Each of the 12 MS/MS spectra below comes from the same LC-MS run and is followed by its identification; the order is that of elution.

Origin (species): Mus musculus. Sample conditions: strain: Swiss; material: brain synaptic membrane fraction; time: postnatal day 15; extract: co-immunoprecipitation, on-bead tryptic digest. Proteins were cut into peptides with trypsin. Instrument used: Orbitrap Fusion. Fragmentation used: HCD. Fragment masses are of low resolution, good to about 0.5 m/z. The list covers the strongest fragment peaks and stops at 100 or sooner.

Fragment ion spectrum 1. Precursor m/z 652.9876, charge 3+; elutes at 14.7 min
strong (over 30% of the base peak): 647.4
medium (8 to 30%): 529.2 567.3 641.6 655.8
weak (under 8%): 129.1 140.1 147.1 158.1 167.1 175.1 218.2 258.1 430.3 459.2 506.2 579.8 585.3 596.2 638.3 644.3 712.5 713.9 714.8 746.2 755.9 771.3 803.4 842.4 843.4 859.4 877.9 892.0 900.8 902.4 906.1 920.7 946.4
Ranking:
1) QEDRQTPRSPDSTANVR (0.99)
Modifications: none | Bond coverage: 7 of 16 | Source protein: SLIT-ROBO Rho GTPase-activating protein 2 (Srgap2, Q91Z67) | Position in protein: 198-214 | Stretches of unproven order: Q1-E2, D3-R4, Q5-R8, P10-D11, S12-T13, A14-V16
Peak identities: 175.1 is y1 | 459.2 is y4 | 647.4 is y6 | 859.4 is y8 | 946.4 is y9 | 714.8 is y13 2+ | 567.3 is y15 3+ | 258.1 is b2 | 529.2 is b4 | 506.2 is b8 2+ | 655.8 is b11 2+ | 892.0 is b16 2+

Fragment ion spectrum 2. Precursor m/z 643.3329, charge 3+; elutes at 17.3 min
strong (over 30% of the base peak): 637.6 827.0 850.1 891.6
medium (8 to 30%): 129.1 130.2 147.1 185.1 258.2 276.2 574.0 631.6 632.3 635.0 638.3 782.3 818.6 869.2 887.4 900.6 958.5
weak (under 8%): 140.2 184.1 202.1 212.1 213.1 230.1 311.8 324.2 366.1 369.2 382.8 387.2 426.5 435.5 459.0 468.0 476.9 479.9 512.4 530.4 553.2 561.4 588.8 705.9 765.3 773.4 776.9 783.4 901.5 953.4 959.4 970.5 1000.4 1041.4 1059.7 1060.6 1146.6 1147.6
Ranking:
1) QTPRSPDSTANVRIEEK (0.99)
Modifications: none | Bond coverage: 11 of 16 | Source protein: SLIT-ROBO Rho GTPase-activating protein 2 (Srgap2, Q91Z67) | Position in protein: 202-218 | Stretches of unproven order: P3-P6, V12-R13, I14-E15
Peak identities: 147.1 is y1 | 276.2 is y2 | 773.4 is y6 | 887.4 is y7 | 958.5 is y8 | 479.9 is y8 2+ | 530.4 is y9 2+ | 1146.6 is y10 | 574.0 is y10 2+ | 631.6 is y11 2+ | 850.1 is y15 2+ | 900.6 is y16 2+ | 230.1 is b2 | 782.3 is b7 | 869.2 is b8 | 970.5 is b9 | 1041.4 is b10 | 705.9 is b13 2+ | 827.0 is b15 2+ | 891.6 is b16 2+ | 129.1 is y1-H2O | 258.2 is y2-H2O | 553.2 is b5-NH3 | 765.3 is b7-NH3 | 953.4 is b9-NH3 | 202.1 is a2 | 637.6 is precursor-H2O 3+ | 783.4 is b7 13C | 959.4 is y8 13C | 1147.6 is y10 13C

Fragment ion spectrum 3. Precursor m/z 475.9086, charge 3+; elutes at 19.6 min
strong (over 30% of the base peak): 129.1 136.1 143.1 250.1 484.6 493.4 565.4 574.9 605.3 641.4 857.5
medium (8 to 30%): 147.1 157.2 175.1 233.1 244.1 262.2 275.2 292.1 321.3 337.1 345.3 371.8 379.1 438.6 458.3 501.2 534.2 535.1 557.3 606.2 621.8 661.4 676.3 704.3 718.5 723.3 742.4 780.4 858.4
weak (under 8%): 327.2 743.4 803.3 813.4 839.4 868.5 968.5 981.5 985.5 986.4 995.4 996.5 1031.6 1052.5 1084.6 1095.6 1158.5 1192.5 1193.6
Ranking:
1) NYYQDTPKQIR (0.90)
Modifications: none | Bond coverage: 6 of 10 | Source protein: Nucleolar protein 16 (Nop16, Q9CPT5) | Position in protein: 139-149 | Stretches of unproven order: N1-Y2, P7-I10
Peak identities: 175.1 is y1 | 641.4 is y5 | 321.3 is y5 2+ | 742.4 is y6 | 371.8 is y6 2+ | 857.5 is y7 | 985.5 is y8 | 493.4 is y8 2+ | 574.9 is y9 2+ | 157.2 is y1-H2O | 839.4 is y7-H2O | 968.5 is y8-NH3 | 250.1 is a2 | 136.1 is immonium Y | 743.4 is y6 13C | 858.4 is y7 13C | 986.4 is y8 13C

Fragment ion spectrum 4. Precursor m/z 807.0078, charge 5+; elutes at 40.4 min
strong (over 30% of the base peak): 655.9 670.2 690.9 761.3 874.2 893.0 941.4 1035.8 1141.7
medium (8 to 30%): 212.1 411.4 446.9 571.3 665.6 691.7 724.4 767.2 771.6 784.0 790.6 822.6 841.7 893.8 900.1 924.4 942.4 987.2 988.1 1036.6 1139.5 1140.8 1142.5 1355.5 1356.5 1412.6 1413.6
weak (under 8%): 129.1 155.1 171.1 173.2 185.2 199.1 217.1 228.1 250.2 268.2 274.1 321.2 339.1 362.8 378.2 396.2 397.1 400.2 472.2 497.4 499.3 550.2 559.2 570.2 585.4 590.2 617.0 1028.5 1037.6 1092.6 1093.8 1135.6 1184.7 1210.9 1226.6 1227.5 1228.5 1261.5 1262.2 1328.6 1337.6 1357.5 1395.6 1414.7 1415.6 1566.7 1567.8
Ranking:
1) GAVIRQNSDPTSEGPGPSPNPPSWVRPDNEAPPKVPQR (0.99)
Modifications: none | Bond coverage: 21 of 37 | Source protein: Misshapen-like kinase 1 (Mink1, Q9JM52) | Position in protein: 637-674 | Stretches of unproven order: G1-A2, I4-R5, Q6-D9, P10-T11, P22-D28, N29-E30, P33-K34, P36-R38
Peak identities: 400.2 is y3 | 499.3 is y4 | 250.2 is y4 2+ | 724.4 is y6 | 362.8 is y6 2+ | 411.4 is y7 2+ | 446.9 is y8 2+ | 1135.6 is y10 | 987.2 is y17 2+ | 1035.8 is y18 2+ | 1092.6 is y19 2+ | 761.3 is y20 3+ | 1184.7 is y21 2+ | 822.6 is y22 3+ | 841.7 is y23 3+ | 874.2 is y24 3+ | 893.0 is y25 3+ | 129.1 is b2 | 228.1 is b3 | 497.4 is b5 | 941.4 is b9 | 1139.5 is b11 | 570.2 is b11 2+ | 1226.6 is b12 | 1355.5 is b13 | 1412.6 is b14 | 1566.7 is b16 | 784.0 is b16 2+ | 1337.6 is b13-H2O | 1395.6 is b14-NH3 | 924.4 is b19 2+ or b9-NH3 | 942.4 is b9 13C | 1227.5 is b12 13C | 1356.5 is b13 13C | 1413.6 is b14 13C

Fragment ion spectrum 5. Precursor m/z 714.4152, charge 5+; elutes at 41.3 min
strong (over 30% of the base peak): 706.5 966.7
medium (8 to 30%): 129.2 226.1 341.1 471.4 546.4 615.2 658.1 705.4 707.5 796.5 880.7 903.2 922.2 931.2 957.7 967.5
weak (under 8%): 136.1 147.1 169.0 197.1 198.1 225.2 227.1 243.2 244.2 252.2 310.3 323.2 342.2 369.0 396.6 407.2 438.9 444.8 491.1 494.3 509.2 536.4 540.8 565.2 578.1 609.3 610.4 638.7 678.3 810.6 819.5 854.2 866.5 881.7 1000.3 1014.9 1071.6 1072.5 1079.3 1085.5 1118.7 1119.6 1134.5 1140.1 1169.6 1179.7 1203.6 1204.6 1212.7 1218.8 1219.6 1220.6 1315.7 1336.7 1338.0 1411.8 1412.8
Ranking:
1) KPPPLVKQPTLHGPTPATAPQPPVAEALPKPAPPK (0.98)
Modifications: none | Bond coverage: 12 of 34 | Source protein: Protein piccolo (Pclo, Q9QYX7) | Position in protein: 644-678 | Stretches of unproven order: K1-P2, P3-Q8, P9-T15, P16-A17, P20-Q21, P23-V24, A25-A32
Peak identities: 147.1 is y1 | 244.2 is y2 | 341.1 is y3 | 1118.7 is y11 | 658.1 is y13 2+ | 1411.8 is y14 | 706.5 is y14 2+ | 226.1 is b2 | 444.8 is b8 2+ | 796.5 is b15 2+ | 880.7 is b17 2+ | 931.2 is b18 2+ | 966.7 is b19 2+ | 129.2 is y1-H2O | 922.2 is b18-H2O 2+ | 198.1 is a2 | 615.2 is b18-H2O 3+ or b6-NH3 | 957.7 is b19-H2O 2+ or a9 | 1119.6 is y11 13C | 1412.8 is y14 13C

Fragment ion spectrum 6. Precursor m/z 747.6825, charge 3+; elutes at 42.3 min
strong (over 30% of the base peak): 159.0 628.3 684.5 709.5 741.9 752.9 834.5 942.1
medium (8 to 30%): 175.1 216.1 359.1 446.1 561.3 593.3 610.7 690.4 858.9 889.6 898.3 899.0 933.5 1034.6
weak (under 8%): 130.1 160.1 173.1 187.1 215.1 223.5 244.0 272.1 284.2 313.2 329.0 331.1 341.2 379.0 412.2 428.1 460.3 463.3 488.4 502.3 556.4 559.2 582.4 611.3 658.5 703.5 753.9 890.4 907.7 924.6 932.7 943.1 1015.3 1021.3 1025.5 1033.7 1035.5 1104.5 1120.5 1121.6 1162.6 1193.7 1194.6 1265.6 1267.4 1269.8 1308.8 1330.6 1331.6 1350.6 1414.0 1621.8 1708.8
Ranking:
1) DGWSQYHFVASSSTIERDR (0.99)
Modifications: none | Bond coverage: 9 of 18 | Source protein: Catenin delta-2 (Ctnnd2, O35927) | Position in protein: 1051-1069 | Stretches of unproven order: S4-Q5, A10-D18
Peak identities: 175.1 is y1 | 561.3 is y10 2+ | 610.7 is y11 2+ | 684.5 is y12 2+ | 752.9 is y13 2+ | 834.5 is y14 2+ | 942.1 is y16 2+ | 628.3 is y16 3+ | 690.4 is y17 3+ | 709.5 is y18 3+ | 173.1 is b2 | 359.1 is b3 | 1021.3 is b8 | 1120.5 is b9 | 272.1 is y2-H2O | 1104.5 is y10-NH3 | 593.3 is y15-H2O 3+ | 341.2 is b3-H2O | 331.1 is a3 | 446.1 is b4 or y3 | 889.6 is b16-H2O 2+ or y15-H2O 2+ | 898.3 is b16 2+ or y15 2+ | 741.9 is precursor-H2O 3+ | 159.0 is immonium W

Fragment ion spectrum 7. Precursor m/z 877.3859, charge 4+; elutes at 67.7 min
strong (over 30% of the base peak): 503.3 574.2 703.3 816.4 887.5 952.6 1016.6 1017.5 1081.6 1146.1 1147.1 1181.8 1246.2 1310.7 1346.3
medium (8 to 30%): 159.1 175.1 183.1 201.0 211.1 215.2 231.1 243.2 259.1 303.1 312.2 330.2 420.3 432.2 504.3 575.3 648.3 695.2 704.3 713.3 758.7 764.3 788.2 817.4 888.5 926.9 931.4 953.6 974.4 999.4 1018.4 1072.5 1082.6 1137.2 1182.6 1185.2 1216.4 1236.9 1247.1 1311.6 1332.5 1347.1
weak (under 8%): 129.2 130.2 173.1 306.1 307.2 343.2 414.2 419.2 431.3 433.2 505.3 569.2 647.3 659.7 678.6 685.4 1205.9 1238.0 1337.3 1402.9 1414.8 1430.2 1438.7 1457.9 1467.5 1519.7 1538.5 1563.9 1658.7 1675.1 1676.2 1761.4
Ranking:
1) SEDGRILSDREEEEEEEEEAEEALEAAEQR (0.99)
Modifications: none | Bond coverage: 15 of 29 | Source protein: 1-phosphatidylinositol 4,5-bisphosphate phosphodiesterase delta-3 (Plcd3, Q8K2J0) | Position in protein: 485-514 | Stretches of unproven order: S1-E14
Peak identities: 175.1 is y1 | 303.1 is y2 | 432.2 is y3 | 503.3 is y4 | 574.2 is y5 | 703.3 is y6 | 816.4 is y7 | 887.5 is y8 | 1016.6 is y9 | 931.4 is y16 2+ | 952.6 is b16 2+ | 678.6 is b17 3+ | 1081.6 is b18 2+ | 1146.1 is b19 2+ | 764.3 is b19 3+ | 1181.8 is b20 2+ | 788.2 is b20 3+ | 1246.2 is b21 2+ | 1310.7 is b22 2+ | 1346.3 is b23 2+ | 1402.9 is b24 2+ | 1467.5 is b25 2+ | 414.2 is y3-H2O | 685.4 is y6-H2O | 999.4 is y9-NH3 | 1072.5 is b18-H2O 2+ | 1137.2 is b19-H2O 2+ | 1337.3 is b23-H2O 2+ | 433.2 is y3 13C | 504.3 is y4 13C | 575.3 is y5 13C | 704.3 is y6 13C | 817.4 is y7 13C | 888.5 is y8 13C

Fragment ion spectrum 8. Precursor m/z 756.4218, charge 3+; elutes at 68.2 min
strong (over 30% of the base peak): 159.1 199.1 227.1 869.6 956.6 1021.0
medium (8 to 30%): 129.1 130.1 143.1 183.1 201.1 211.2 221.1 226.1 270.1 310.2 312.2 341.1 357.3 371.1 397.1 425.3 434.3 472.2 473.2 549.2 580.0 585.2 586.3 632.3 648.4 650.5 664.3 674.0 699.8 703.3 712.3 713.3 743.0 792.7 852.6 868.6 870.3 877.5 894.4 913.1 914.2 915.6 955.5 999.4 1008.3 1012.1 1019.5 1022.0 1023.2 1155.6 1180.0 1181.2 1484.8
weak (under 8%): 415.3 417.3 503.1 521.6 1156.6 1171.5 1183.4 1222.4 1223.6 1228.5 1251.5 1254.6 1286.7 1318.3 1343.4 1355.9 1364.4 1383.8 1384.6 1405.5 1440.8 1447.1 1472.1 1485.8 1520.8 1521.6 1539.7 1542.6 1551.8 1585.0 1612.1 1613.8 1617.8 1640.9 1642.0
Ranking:
1) ILESSPGVTEVSIIEKLPAER (0.99)
Modifications: none | Bond coverage: 14 of 20 | Source protein: Tubulin polyglutamylase complex subunit 2 (Tpgs2, Q66JT5) | Position in protein: 26-46 | Stretches of unproven order: S12-I13, I14-E15, P18-R21
Peak identities: 472.2 is y4 | 585.2 is y5 | 357.3 is y6 2+ | 955.5 is y8 | 1155.6 is y10 | 1254.6 is y11 | 1383.8 is y12 | 1484.8 is y13 | 743.0 is y13 2+ | 792.7 is y14 2+ | 1640.9 is y15 | 869.6 is y16 2+ | 580.0 is y16 3+ | 913.1 is y17 2+ | 956.6 is y18 2+ | 1021.0 is y19 2+ | 227.1 is b2 | 1012.1 is y19-H2O 2+ | 425.3 is b4-H2O | 199.1 is a2 | 1171.5 is a12 | 1156.6 is y10 13C | 1384.6 is y12 13C | 1485.8 is y13 13C

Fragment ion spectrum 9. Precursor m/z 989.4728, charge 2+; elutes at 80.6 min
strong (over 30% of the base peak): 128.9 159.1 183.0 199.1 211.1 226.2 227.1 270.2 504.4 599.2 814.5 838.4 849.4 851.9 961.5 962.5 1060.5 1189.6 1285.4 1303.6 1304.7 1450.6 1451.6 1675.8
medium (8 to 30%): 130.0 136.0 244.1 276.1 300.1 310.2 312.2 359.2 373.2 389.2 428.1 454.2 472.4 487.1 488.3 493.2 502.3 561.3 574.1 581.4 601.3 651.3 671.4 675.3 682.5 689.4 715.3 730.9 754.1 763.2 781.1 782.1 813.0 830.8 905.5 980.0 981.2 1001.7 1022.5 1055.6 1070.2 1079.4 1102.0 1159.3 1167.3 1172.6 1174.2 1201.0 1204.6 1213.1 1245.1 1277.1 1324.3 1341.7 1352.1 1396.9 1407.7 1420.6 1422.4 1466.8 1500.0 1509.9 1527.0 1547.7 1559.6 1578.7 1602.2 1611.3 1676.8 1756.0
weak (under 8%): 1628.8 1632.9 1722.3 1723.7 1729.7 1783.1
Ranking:
1) TSNPQFNEVFYFEVTR (0.99)
Modifications: none | Bond coverage: 11 of 15 | Source protein: Ras GTPase-activating protein 2 (Rasa2, P58069) | Position in protein: 215-230 | Stretches of unproven order: T1-N3, E13-V14, T15-R16
Peak identities: 276.1 is y2 | 504.4 is y4 | 651.3 is y5 | 814.5 is y6 | 961.5 is y7 | 1060.5 is y8 | 1189.6 is y9 | 1303.6 is y10 | 1450.6 is y11 | 1578.7 is y12 | 1675.8 is y13 | 838.4 is y13 2+ | 675.3 is b6 | 1172.6 is y9-NH3 | 136.0 is immonium Y | 962.5 is y7 13C | 1304.7 is y10 13C | 1451.6 is y11 13C | 1676.8 is y13 13C

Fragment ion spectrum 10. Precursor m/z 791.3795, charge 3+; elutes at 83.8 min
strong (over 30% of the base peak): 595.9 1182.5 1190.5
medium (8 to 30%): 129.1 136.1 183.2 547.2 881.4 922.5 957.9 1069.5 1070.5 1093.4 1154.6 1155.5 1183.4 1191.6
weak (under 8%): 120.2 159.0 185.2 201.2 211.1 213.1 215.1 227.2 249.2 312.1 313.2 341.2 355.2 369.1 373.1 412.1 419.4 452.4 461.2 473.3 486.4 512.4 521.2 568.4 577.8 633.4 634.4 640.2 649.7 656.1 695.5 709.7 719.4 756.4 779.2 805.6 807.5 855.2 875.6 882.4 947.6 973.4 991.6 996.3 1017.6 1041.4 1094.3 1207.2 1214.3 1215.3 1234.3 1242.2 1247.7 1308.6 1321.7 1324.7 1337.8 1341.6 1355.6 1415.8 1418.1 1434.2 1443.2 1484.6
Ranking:
1) FDSERSISFIPPDGEFELMR (0.90)
Modifications: none | Bond coverage: 7 of 19 | Source protein: AP-2 complex subunit mu (Ap2m1, P84091) | Position in protein: 257-276 | Stretches of unproven order: F1-E4, R5-S8, G14-R20
Peak identities: 881.4 is y7 | 996.3 is y8 | 1093.4 is y9 | 547.2 is y9 2+ | 1190.5 is y10 | 595.9 is y10 2+ | 947.6 is y16 2+ | 922.5 is b8 | 1069.5 is b9 | 1182.5 is b10 | 640.2 is b11 2+ | 1041.4 is a9 | 882.4 is y7 13C | 1070.5 is b9 13C | 1094.3 is y9 13C | 1183.4 is b10 13C | 1191.6 is y10 13C

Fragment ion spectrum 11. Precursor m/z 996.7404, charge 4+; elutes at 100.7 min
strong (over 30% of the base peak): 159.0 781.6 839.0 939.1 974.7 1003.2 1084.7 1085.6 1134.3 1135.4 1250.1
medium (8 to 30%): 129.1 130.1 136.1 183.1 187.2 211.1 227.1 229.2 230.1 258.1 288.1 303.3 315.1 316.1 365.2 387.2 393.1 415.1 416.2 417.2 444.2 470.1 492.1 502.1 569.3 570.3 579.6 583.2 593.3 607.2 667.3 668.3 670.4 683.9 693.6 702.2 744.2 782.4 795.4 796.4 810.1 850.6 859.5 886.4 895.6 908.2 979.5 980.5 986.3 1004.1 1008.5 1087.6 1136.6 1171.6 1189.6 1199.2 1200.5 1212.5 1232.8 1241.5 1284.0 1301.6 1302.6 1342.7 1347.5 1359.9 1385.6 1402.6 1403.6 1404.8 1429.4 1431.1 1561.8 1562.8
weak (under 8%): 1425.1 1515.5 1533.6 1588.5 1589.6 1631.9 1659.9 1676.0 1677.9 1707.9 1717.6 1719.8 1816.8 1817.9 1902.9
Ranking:
1) VRDVVWDDQGMTWEVYGASLDPESLGVAIQNHLQR (0.99)
Modifications: none | Bond coverage: 20 of 34 | Source protein: G protein-regulated inducer of neurite outgrowth 3 (Gprin3, Q8BWS5) | Position in protein: 668-702 | Stretches of unproven order: V1-V4, W6-M11, P22-E23, S24-L25, G26-V27, A28-I29, N31-H32, Q34-R35
Peak identities: 303.3 is y2 | 416.2 is y3 | 667.3 is y5 | 795.4 is y6 | 979.5 is y8 | 1135.4 is y10 | 668.3 is y12 2+ | 1561.8 is y14 | 781.6 is y14 2+ | 839.0 is y15 2+ | 895.6 is y16 2+ | 939.1 is y17 2+ | 974.7 is y18 2+ | 1003.2 is y19 2+ | 1084.7 is y20 2+ | 1134.3 is y21 2+ | 470.1 is b4 | 569.3 is b5 | 1301.6 is b11 | 1402.6 is b12 | 702.2 is b12 2+ | 1588.5 is b13 | 1717.6 is b14 | 859.5 is b14 2+ | 1816.8 is b15 | 1212.5 is b21 2+ | 1425.1 is b25 2+ | 1385.6 is b12-NH3 | 136.1 is immonium Y | 159.0 is immonium W | 796.4 is y6 13C | 980.5 is y8 13C | 1136.6 is y10 13C | 1302.6 is b11 13C | 1403.6 is b12 13C | 1562.8 is y14 13C | 1817.9 is b15 13C

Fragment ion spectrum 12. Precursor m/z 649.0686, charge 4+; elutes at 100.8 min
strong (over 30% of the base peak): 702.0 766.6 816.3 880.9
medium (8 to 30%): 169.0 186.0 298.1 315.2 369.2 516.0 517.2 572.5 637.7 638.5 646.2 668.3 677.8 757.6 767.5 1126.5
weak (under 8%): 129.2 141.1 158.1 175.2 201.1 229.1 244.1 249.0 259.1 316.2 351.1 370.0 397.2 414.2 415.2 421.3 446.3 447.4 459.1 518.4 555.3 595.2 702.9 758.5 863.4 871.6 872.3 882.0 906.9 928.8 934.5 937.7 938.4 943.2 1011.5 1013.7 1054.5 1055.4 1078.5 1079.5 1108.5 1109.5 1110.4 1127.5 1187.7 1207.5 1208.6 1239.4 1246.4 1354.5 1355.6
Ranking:
1) DLRIGIIDDDIFEEDEHFFVR (0.99)
Modifications: none | Bond coverage: 12 of 20 | Stretches of unproven order: D1-L2, R3-G5, E14-D15, E16-F18, F19-V20
Peak identities: 175.2 is y1 | 421.3 is y3 | 1078.5 is y8 | 1207.5 is y9 | 1354.5 is y10 | 677.8 is y10 2+ | 906.9 is y14 2+ | 229.1 is b2 | 555.3 is b5 | 668.3 is b6 | 1011.5 is b9 | 1126.5 is b10 | 880.9 is b15 2+ | 158.1 is y1-NH3 | 816.3 is y6-H2O | 201.1 is a2 | 1079.5 is y8 13C | 1127.5 is b10 13C | 1208.6 is y9 13C | 1355.6 is y10 13C